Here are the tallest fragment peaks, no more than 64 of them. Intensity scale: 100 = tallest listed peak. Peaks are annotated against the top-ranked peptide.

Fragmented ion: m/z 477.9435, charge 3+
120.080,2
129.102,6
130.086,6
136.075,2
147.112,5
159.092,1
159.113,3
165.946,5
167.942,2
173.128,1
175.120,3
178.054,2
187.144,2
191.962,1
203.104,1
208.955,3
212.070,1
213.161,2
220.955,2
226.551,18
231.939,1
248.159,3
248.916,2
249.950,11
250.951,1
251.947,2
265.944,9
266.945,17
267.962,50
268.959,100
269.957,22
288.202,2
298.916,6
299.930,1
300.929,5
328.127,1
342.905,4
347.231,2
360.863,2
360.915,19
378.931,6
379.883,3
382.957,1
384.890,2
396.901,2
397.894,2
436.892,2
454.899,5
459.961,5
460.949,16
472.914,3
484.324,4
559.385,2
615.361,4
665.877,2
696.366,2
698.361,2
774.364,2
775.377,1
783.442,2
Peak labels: y1+ +K 147.112, y2+ +T 248.159, y3+ +V 347.231, y5+ +LV 559.385, y12++ 615.361, y13++ +T 665.877, b2+ +TT 203.104, b8+ 774.364, y1-H2O+ 129.102, y1-NH3+ 130.086
Plausible peptides:
#1 TTGRTEGAVLVVTK	probable, 90%
Mods: none | Theoretical neutral mass: 1430.8093 Da | Share of listed intensity explained: 8% | Bonds covered: 7 of 13 | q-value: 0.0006 | Protein: TATA-binding protein interacting (TIP20) domain-containing protein (FOMPIDRAFT_1061571, S8FI96) | Residues whose order the peaks leave open: G3-A8, L10-V11

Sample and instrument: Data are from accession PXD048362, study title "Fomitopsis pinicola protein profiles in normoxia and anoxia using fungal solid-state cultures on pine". The sample originates from Fomitopsis pinicola. Enzymatic digestion was performed using trypsin. The experiment used Orbitrap Exploris 480 as its mass spectrometer.